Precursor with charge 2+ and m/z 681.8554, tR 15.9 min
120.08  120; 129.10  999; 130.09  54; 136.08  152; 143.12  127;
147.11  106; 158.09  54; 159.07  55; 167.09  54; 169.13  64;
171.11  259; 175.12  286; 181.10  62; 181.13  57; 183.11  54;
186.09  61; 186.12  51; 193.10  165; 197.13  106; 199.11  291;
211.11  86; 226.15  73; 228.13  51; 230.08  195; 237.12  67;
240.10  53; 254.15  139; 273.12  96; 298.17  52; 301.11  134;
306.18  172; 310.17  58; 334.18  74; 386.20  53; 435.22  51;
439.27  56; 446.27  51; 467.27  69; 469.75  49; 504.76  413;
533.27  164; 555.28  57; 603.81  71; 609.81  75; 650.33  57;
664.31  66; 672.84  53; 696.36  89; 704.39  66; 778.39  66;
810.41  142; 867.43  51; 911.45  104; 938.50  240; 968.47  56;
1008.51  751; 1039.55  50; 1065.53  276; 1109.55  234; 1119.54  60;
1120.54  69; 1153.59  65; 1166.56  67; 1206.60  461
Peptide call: [Carbamidomethyl]-VPTPTNSYTGIR
How sure: medium
Ion assignments:
120.08  120 unknown; 129.10  999 a1+; 130.09  54 unknown; 136.08  152 Y immonium; 143.12  127 internal-GI-CO;
147.11  106 unknown; 158.09  54 y1-NH3+; 159.07  55 internal-TG; 167.09  54 unknown; 169.13  64 unknown;
171.11  259 internal-GI; 175.12  286 y1+; 181.10  62 internal-PT-H2O; 181.13  57 unknown; 183.11  54 unknown;
186.09  61 unknown; 186.12  51 unknown; 193.10  165 unknown; 197.13  106 unknown; 199.11  291 internal-PT;
211.11  86 unknown; 226.15  73 a2+; 228.13  51 unknown; 230.08  195 unknown; 237.12  67 unknown;
240.10  53 unknown; 254.15  139 b2+; 273.12  96 unknown; 298.17  52 unknown; 301.11  134 unknown;
306.18  172 unknown; 310.17  58 unknown; 334.18  74 unknown; 386.20  53 unknown; 435.22  51 internal-YTGI;
439.27  56 unknown; 446.27  51 y4+; 467.27  69 unknown; 469.75  49 unknown; 504.76  413 y9++;
533.27  164 unknown; 555.28  57 y10++; 603.81  71 y11++; 609.81  75 unknown; 650.33  57 unknown;
664.31  66 unknown; 672.84  53 unknown; 696.36  89 y6+; 704.39  66 unknown; 778.39  66 unknown;
810.41  142 y7+; 867.43  51 unknown; 911.45  104 y8+; 938.50  240 unknown; 968.47  56 unknown;
1008.51  751 y9+; 1039.55  50 unknown; 1065.53  276 unknown; 1109.55  234 y10+; 1119.54  60 unknown;
1120.54  69 unknown; 1153.59  65 unknown; 1166.56  67 unknown; 1206.60  461 y11+

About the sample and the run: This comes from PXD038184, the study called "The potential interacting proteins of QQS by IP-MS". The sample was taken from Arabidopsis thaliana. Experimental condition: material: anthers; time: flower stage 12-15; extract: immunoprecipitate. Proteolysis was carried out with trypsin. Precursors were fragmented using HCD; instrument: LTQ.